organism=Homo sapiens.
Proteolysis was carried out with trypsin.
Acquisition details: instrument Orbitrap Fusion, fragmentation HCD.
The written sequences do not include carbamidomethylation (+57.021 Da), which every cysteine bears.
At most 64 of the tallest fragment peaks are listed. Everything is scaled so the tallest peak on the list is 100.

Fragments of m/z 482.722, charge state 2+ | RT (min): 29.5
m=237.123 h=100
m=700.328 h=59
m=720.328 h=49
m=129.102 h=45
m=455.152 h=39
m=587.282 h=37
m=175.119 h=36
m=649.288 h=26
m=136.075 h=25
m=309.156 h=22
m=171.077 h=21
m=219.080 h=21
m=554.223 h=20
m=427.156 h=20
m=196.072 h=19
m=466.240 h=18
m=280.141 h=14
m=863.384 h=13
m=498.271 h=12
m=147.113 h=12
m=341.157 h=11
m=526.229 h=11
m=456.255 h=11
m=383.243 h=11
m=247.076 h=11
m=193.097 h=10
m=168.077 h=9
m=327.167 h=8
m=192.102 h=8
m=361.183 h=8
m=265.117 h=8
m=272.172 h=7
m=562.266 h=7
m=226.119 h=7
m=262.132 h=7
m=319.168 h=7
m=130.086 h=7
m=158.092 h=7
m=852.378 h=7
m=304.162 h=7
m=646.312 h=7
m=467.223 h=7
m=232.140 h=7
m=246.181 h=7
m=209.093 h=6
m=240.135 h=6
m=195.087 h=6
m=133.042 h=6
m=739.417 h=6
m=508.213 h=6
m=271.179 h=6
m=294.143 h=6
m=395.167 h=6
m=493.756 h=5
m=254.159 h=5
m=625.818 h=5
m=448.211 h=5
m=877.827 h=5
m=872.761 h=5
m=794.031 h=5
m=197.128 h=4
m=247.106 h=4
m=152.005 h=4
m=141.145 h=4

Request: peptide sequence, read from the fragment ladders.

In neutral form, the 2+ precursor at m/z 482.722 has a mass of 963.429 Da.

The y ladder begins at 19.018 (water plus a proton) and is read from the C-terminus:
y1 147.113: +128.095 = K
y2 246.181: +99.068 = V
y3 383.243: +137.062 = H
y4 498.271: +115.028 = D
y6 700.328: +202.057 = maybe D + S; order not shown
y7 863.384: +163.056 = Y
Last y ion to MH+: 101.05 = T

Putting the steps together: TY[202.057]DHVK. This is not a full sequence.

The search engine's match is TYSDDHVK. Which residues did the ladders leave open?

202.057: SD, 202.059 by calculation
Whole peptide: calculated 963.430 Da, measured 963.429.

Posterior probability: 99%
What each peak is:
* 129.102 = y1-18
* 130.086 = y1-17
* 136.075 = immonium Y
* 147.113 = y1
* 237.123 = a2
* 246.181 = y2
* 247.106 = b2-18
* 265.117 = b2
* 383.243 = y3
* 455.152 = int. SDDH
* 498.271 = y4
* 700.328 = y6
* 863.384 = y7